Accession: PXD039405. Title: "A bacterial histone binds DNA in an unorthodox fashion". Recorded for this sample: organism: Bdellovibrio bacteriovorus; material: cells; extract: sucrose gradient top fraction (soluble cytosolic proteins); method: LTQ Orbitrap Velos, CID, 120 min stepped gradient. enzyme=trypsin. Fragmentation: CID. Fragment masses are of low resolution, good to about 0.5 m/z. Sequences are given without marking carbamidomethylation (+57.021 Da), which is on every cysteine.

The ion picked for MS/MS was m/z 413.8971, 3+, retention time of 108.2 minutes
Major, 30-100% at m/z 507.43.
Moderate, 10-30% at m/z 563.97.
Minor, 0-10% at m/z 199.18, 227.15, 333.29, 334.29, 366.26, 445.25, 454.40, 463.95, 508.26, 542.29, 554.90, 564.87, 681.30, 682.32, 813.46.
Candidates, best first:
  IISLDIHDWK, 99%
Chemical formula: C58H90N14O16
Calculated mass: 1238.6659 Da
Precursor mass error: +2.9 ppm
Backbone bonds with an ion: 5 of 9
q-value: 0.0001
Taxon: Bdellovibrio bacteriovorus
Measured neutral mass: 1238.669 Da
What each peak is: 199.18 is a2; 227.15 is b2; 333.29 is y2; 454.40 is b8(2+); 507.43 is y8(2+); 542.29 is b5; 554.90 is y9-H2O(2+); 563.97 is y9(2+); 681.30 is y5-NH3; 682.32 is y5-NH3 iso1; 813.46 is y6